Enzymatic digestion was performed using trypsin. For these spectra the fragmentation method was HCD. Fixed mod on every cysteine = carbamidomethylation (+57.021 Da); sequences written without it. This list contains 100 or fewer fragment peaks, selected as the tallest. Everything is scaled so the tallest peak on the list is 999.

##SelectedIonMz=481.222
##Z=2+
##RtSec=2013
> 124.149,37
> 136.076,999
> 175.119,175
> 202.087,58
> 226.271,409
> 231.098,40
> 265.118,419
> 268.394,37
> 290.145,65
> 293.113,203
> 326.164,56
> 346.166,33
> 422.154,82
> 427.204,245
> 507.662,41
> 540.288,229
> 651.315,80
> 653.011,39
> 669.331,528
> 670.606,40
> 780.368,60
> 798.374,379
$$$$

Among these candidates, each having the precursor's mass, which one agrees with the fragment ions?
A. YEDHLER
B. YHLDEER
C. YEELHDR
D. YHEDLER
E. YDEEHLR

Best fit: C
Count of matched b and y ions: 4 for A, 2 for B, 8 for C, 2 for D and 2 for E.

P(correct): 0.99
Fragment assignments:
136.076,Imm-Y
175.119,y1
265.118,a2
290.145,y2
293.113,b2
326.164,y5-H2O++
422.154,b3
427.204,y3
540.288,y4
651.315,y5-H2O
669.331,y5
780.368,y6-H2O
798.374,y6